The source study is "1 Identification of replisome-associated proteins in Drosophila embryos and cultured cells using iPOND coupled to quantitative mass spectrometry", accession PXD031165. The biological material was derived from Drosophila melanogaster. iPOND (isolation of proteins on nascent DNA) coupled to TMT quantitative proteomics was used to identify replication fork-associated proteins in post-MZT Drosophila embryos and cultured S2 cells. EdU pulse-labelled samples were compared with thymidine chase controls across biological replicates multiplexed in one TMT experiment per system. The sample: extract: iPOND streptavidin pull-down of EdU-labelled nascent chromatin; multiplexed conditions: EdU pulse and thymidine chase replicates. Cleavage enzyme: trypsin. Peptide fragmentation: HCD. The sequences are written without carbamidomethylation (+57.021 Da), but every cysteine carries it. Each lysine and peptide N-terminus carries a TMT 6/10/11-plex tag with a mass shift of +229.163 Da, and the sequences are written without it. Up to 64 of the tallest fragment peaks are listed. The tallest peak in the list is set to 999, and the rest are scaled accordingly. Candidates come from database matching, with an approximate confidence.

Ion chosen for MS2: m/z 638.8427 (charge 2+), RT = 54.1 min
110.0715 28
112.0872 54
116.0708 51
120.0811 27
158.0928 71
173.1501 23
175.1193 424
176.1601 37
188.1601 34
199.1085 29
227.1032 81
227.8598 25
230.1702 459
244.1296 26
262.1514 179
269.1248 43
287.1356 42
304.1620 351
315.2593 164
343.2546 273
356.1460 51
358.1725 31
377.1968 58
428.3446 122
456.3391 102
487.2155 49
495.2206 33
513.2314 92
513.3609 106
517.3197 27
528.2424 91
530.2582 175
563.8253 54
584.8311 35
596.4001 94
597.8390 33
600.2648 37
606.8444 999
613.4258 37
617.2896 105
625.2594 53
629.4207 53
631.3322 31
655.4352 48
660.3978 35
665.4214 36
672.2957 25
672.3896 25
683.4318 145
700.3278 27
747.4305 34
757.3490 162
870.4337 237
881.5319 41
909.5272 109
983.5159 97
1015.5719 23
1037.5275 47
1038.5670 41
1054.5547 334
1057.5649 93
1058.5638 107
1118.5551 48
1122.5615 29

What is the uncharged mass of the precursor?
1275.671 Da, from (m/z − 1.00728) × 2.

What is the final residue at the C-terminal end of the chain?
R = arginine.

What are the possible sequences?
LIGM[Oxidation]SPEER (0.99)

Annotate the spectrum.
ion	m/z
immonium R-NH3	112.0872
y1-NH3	158.0928
y1	175.1193
tag ion	230.1702
y2-NH3	287.1356
y2	304.1620
a1	315.2593
b1	343.2546
internal-PEE	356.1460
a2	428.3446
b2	456.3391
y4-NH3	513.2314
b3	513.3609
y4	530.2582
b4-CH4SO	596.4001
y5-NH3	600.2648
precursor-CH4SO++	606.8444
y5	617.2896
b4	660.3978
b5-CH4SO	683.4318
y6-CH4SO	700.3278
b5	747.4305
y7-CH4SO	757.3490
y8-CH4SO	870.4337
b7-CH4SO	909.5272
b8-CH4SO	1038.5670

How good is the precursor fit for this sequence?
Error +1.0 ppm vs. calculated m/z 638.8421.

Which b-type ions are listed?
b1, b2, b3, b4 and b5.

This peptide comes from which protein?
GM23292p (ND-B17, Q9V3W2), residues 28 to 36 (shared; other genes: 1).